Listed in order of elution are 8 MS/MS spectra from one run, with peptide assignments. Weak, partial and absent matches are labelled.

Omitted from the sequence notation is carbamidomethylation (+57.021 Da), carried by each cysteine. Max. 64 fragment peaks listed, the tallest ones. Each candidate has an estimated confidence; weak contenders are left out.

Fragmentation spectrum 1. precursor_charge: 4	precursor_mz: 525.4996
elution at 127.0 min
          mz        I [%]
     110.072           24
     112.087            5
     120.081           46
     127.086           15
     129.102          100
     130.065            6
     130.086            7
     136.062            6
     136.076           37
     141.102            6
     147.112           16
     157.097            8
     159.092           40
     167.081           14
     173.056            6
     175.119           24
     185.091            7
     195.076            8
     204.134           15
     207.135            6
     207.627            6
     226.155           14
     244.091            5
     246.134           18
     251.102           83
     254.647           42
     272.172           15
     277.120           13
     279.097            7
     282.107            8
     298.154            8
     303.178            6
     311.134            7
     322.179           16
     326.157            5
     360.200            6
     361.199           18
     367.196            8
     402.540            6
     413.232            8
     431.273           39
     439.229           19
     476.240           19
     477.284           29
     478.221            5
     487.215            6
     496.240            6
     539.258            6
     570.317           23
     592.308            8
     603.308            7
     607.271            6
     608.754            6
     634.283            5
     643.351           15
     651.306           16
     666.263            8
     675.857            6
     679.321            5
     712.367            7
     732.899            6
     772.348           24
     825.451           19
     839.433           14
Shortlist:
- KPSGS(+79.97)PDLWKLS(+79.97)PDQRK, very likely, 85%
- KPS(+79.97)GSPDLWKLS(+79.97)PDQRK, long shot, 10%
Elemental formula: C86H141N25O32P2
Backbone bonds with an ion: 5 of 16
Observed mass: 2097.969 Da
Order not fixed by the main ion series: K1-P2, G4-S12, P13-D14, Q15-R16
Fragment assignments (top candidate): [(129.102, "y1-H2O"), (159.092, "Imm-W"), (431.273, "y3"), (477.284, "y8-H3PO4²⁺"), (570.317, "y9-H3PO4²⁺"), (825.451, "y7-H3PO4"), (439.229, "b5-H3PO4"), (147.112, "y1"), (322.179, "y5²⁺"), (651.306, "b7-H3PO4"), (643.351, "y5"), (226.155, "b2"), (157.097, "b3²⁺"), (413.232, "y7-H3PO4²⁺"), (712.367, "y6-H3PO4"), (130.086, "y1-NH3"), (207.627, "y3-NH3²⁺"), (732.899, "y12-H3PO4²⁺"), (326.157, "b7-H3PO4²⁺"), (112.087, "Imm-R-NH3")]

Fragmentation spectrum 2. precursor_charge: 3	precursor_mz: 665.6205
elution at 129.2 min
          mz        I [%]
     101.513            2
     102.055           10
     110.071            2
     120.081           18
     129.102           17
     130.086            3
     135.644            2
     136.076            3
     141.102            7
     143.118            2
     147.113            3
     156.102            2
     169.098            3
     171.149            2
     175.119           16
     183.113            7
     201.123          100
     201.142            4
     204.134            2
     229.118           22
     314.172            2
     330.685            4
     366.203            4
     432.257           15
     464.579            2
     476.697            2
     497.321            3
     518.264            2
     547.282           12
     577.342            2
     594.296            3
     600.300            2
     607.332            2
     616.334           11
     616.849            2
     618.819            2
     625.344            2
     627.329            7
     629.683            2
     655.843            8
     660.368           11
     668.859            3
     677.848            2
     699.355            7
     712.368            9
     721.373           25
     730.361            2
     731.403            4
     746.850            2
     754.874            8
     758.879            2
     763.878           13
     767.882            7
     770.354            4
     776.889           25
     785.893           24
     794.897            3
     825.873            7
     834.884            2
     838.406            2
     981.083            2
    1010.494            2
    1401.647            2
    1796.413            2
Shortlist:
- DLES(+79.97)TSRDS(+79.97)LALDKER, long shot, 30%
- DLES(+79.97)TS(+79.97)RDSLALDKER, long shot, 20%
- DLESTS(+79.97)RDS(+79.97)LALDKER, long shot, 10%
- DLES(+79.97)T(+79.97)SRDSLALDKER, long shot, 10%
Observed mass: 1993.840 Da
Fragment assignments (top candidate): [(201.123, "a2"), (229.118, "b2"), (175.119, "y1"), (432.257, "y3"), (547.282, "y4"), (660.368, "y5"), (102.055, "Imm-E"), (330.685, "y5²⁺"), (770.354, "y13-H3PO4²⁺"), (731.403, "y6"), (366.203, "y6²⁺"), (834.884, "y14-H3PO4²⁺")]

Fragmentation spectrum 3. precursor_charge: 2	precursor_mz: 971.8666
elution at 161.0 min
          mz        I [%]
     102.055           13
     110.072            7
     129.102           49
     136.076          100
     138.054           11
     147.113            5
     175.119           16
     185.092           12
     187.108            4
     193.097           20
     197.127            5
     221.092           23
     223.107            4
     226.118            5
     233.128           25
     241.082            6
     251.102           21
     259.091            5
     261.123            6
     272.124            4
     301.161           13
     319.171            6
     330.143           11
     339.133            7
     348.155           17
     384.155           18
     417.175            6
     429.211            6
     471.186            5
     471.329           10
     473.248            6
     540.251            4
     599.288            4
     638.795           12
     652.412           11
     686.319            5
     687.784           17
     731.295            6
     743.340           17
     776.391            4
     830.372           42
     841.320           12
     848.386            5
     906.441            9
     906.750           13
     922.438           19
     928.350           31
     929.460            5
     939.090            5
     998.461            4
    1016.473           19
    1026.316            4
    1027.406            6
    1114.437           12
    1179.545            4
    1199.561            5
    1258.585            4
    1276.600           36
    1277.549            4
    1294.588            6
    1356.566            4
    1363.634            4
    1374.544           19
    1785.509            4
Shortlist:
- GYYSPYSVSGS(+79.97)GSTAGS(+79.97)R, long shot, 25%
- GYYSPYSVSGS(+79.97)GST(+79.97)AGSR, long shot, 15%
- GYYSPYSVSGSGS(+79.97)TAGS(+79.97)R, long shot, 15%
- GYYSPYSVSGSGS(+79.97)T(+79.97)AGSR, long shot, 10%
Observed mass: 1941.719 Da
Fragment assignments (top candidate): [(136.076, "Imm-Y"), (928.350, "y10-H3PO4"), (221.092, "b2"), (193.097, "a2"), (1374.544, "y14-H3PO4"), (384.155, "b3"), (348.155, "internal YSP"), (687.784, "y14-H3PO4²⁺"), (175.119, "y1"), (301.161, "y3-H3PO4"), (841.320, "y9-H3PO4"), (1114.437, "y12-H3PO4"), (330.143, "internal YSP-H2O"), (1027.406, "y11-H3PO4"), (473.248, "y5-H3PO4"), (731.295, "b6"), (471.186, "b4"), (1026.316, "y10")]

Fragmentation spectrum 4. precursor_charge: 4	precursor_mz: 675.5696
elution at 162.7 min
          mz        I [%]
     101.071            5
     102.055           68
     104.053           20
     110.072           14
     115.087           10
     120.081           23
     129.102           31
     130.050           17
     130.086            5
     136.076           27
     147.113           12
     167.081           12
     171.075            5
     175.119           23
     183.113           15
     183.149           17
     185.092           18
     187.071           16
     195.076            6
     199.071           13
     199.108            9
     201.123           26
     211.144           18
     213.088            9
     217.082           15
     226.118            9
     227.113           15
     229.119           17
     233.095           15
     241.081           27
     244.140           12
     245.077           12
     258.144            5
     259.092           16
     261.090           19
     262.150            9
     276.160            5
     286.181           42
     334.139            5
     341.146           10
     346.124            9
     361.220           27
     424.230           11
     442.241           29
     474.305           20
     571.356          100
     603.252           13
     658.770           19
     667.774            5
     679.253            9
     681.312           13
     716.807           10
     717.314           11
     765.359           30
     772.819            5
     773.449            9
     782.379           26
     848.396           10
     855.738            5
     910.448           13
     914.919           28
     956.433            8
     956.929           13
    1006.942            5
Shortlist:
- SRPTPQDYEMRVS(+79.97)PSDTTPLVSR, very likely, 85%
- SRPTPQDYEMRVSPS(+79.97)DTTPLVSR, long shot, 5%
Elemental formula: C110H180N33O42PS
Backbone bonds with an ion: 10 of 22
Observed mass: 2698.249 Da
Order not fixed by the main ion series: S1-R2, P3-T4, P5-D7, Y8-R11, V12-D16
Fragment assignments (top candidate): [(571.356, "y5"), (102.055, "Imm-E"), (286.181, "y5²⁺"), (765.359, "b7-NH3"), (442.241, "b4"), (914.919, "b16-H3PO4²⁺"), (361.220, "y3"), (136.076, "Imm-Y"), (782.379, "b7"), (175.119, "y1"), (474.305, "y4"), (104.053, "Imm-M"), (261.090, "internal EM"), (185.092, "internal PS"), (211.144, "internal PL"), (183.149, "internal PL-CO"), (217.082, "internal DT"), (227.113, "b2-NH3"), (233.095, "internal EM-CO"), (199.071, "internal DT-H2O"), (681.312, "b11²⁺"), (910.448, "y16-H3PO4²⁺"), (167.081, "internal PS-H2O"), (244.140, "b2"), (424.230, "b4-H2O"), (341.146, "internal PQD"), (262.150, "y2"), (226.118, "internal PQ"), (773.449, "y7"), (199.108, "internal PT"), (101.071, "Imm-Q")]

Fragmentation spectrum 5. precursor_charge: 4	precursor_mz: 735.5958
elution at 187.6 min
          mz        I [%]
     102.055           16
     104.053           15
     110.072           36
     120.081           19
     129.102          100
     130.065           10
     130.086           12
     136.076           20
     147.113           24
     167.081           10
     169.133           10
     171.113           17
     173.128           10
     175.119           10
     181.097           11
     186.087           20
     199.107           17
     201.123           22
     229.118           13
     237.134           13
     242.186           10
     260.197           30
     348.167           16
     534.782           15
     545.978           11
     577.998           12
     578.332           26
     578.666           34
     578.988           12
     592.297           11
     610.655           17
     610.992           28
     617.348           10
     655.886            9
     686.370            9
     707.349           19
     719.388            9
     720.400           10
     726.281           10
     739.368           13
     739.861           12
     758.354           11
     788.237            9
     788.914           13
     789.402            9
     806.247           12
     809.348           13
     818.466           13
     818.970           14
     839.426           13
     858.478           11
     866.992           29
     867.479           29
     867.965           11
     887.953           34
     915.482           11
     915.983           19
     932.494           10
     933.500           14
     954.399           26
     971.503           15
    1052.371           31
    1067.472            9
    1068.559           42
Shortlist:
- HVMS(+79.97)DSSLDLPTVSGQHPPAADIEDLK, toss-up, 45%
- HVMSDS(+79.97)SLDLPTVSGQHPPAADIEDLK, long shot, 25%
- HVMSDSS(+79.97)LDLPTVSGQHPPAADIEDLK, long shot, 15%
Observed mass: 2938.354 Da
Fragment assignments (top candidate): [(129.102, "y1-H2O"), (1068.559, "y10"), (110.072, "Imm-H"), (887.953, "y17²⁺"), (1052.371, "b9"), (260.197, "y2"), (954.399, "b9-H3PO4"), (147.113, "y1"), (102.055, "Imm-E"), (104.053, "Imm-M"), (971.503, "y9"), (534.782, "y10²⁺"), (237.134, "b2"), (839.426, "y16²⁺"), (739.368, "y14²⁺"), (806.247, "b7-H2O"), (130.086, "y1-NH3"), (592.297, "y17³⁺"), (617.348, "y5"), (242.186, "y2-H2O"), (726.281, "b7-H3PO4"), (1067.472, "b10-H3PO4")]

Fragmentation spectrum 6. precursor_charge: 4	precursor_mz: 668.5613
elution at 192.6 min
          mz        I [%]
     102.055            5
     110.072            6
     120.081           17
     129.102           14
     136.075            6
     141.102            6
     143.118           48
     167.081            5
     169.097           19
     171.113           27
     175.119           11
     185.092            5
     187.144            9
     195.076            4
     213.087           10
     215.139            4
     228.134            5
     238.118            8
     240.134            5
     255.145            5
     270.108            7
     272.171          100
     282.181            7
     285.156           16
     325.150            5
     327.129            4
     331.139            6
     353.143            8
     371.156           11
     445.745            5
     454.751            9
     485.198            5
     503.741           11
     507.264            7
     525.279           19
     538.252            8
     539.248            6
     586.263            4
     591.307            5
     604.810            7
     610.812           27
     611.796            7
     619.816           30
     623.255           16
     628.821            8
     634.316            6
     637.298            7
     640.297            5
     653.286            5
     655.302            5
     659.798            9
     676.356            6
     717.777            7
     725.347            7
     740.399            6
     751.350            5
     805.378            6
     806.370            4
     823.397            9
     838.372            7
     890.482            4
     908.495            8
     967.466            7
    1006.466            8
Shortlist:
- GLNPDGTPALSTLGGFS(+79.97)PASKPSS(+79.97)PR, very likely, 90%
- GLNPDGTPALSTLGGFS(+79.97)PASKPS(+79.97)SPR, long shot, 10%
Elemental formula: C109H177N31O43P2
Backbone bonds with an ion: 9 of 25
Observed mass: 2670.216 Da
Order not fixed by the main ion series: G1-L2, P4-T7, P8-A9, L10-S17, P18-S20, P22-S24
Fragment assignments (top candidate): [(272.171, "y2"), (143.118, "a2"), (171.113, "b2"), (525.279, "y5-H3PO4"), (169.097, "internal PA"), (120.081, "Imm-F"), (285.156, "b3"), (623.255, "y5"), (503.741, "y9²⁺"), (175.119, "y1"), (371.156, "internal PDGT"), (213.087, "internal PD"), (187.144, "internal TL-CO"), (454.751, "y9-H3PO4²⁺"), (823.397, "b9"), (538.252, "y10-H3PO4²⁺"), (908.495, "y9-H3PO4"), (1006.466, "y9"), (270.108, "internal PDG"), (637.298, "b7-H2O"), (725.347, "y14-H3PO4²⁺"), (282.181, "internal PAL"), (740.399, "y7-H3PO4"), (141.102, "internal PA-CO"), (539.248, "internal PDGTPA"), (805.378, "b9-H2O"), (185.092, "internal PS"), (167.081, "internal PS-H2O"), (751.350, "y6"), (640.297, "y12-H3PO4²⁺"), (655.302, "b7"), (255.145, "y2-NH3"), (228.134, "internal LN"), (215.139, "internal TL"), (806.370, "b9-NH3"), (327.129, "internal NPD")]

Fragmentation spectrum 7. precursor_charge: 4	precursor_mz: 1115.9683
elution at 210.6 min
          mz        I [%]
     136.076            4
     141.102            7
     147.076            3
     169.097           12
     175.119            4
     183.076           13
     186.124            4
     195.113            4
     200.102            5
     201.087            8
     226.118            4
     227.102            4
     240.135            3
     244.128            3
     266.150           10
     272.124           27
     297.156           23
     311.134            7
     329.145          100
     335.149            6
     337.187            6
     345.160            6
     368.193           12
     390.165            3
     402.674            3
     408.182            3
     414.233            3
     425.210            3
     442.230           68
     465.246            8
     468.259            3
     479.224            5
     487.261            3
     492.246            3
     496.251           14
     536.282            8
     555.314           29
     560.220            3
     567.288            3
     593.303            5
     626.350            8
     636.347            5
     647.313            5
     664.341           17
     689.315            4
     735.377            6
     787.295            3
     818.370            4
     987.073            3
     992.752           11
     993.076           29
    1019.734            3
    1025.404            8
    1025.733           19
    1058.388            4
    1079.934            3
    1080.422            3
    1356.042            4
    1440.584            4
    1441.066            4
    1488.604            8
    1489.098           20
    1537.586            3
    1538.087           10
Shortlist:
- (+42.01)-SAAGLLAPAPAQAGAPPAPEY(+79.97)YPEEDEELESAEDDERS(+79.97)CR, long shot, 35%
- (+42.01)-SAAGLLAPAPAQAGAPPAPEYY(+79.97)PEEDEELESAEDDERS(+79.97)CR, long shot, 30%
- (+42.01)-SAAGLLAPAPAQAGAPPAPEYYPEEDEELES(+79.97)AEDDERS(+79.97)CR, long shot, 20%
Observed mass: 4459.844 Da
Fragment assignments (top candidate): [(329.145, "b4"), (442.230, "b5"), (555.314, "b6"), (272.124, "b3"), (297.156, "internal PAQ"), (496.251, "internal PAQAGA"), (183.076, "b2-H2O"), (368.193, "internal APAQ"), (169.097, "internal AP"), (266.150, "internal PAP"), (1538.087, "y25-H3PO4²⁺ iso1"), (626.350, "b7"), (536.282, "internal PAPAQA"), (201.087, "b2"), (465.246, "internal PAPAQ"), (141.102, "internal AP-CO"), (311.134, "b4-H2O"), (337.187, "internal APAP"), (335.149, "y2"), (345.160, "y5-H3PO4²⁺"), (200.102, "internal AQ"), (227.102, "internal PE"), (136.076, "Imm-Y"), (195.113, "internal PP"), (689.315, "y5-H3PO4"), (226.118, "internal GAP"), (175.119, "y1"), (414.233, "a5"), (402.674, "y6-H3PO4²⁺"), (244.128, "a3"), (240.135, "internal APA"), (390.165, "internal YPE"), (787.295, "y5"), (492.246, "internal PPAPE"), (1537.586, "y25-H3PO4²⁺")]

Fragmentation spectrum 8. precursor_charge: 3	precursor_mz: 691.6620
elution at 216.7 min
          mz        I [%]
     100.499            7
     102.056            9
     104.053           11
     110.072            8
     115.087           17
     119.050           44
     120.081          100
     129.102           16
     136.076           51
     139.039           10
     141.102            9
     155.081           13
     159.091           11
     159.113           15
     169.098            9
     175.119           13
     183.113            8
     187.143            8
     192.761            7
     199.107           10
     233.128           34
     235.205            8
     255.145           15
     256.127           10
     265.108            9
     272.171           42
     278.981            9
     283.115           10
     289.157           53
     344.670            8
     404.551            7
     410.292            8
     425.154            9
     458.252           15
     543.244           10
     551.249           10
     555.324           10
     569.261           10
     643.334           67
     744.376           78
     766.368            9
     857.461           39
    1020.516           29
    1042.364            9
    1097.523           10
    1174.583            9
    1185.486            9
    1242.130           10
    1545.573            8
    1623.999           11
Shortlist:
- TS(+79.97)SLDTITGPYLTGQWPR, long shot, 30%
- TSS(+79.97)LDTITGPYLTGQWPR, long shot, 25%
- TSSLDTIT(+79.97)GPYLTGQWPR, long shot, 15%
- TSSLDT(+79.97)ITGPYLTGQWPR, long shot, 10%
Observed mass: 2071.964 Da
Fragment assignments (top candidate): [(744.376, "y6"), (643.334, "y5"), (136.076, "Imm-Y"), (272.171, "y2"), (857.461, "y7"), (1020.516, "y8"), (458.252, "y3"), (255.145, "y2-NH3"), (175.119, "y1"), (159.091, "Imm-W"), (256.127, "internal TGP"), (1174.583, "y10")]

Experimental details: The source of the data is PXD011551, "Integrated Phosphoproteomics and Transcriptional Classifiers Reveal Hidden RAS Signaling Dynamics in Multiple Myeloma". Sample species: Homo sapiens. The sample: health: multiple myeloma; strain: AMO-1; extract: phosphopeptide enrichment (Fe3+-IMAC). enzyme=trypsin. Instrument and fragmentation method: Q Exactive Plus, HCD.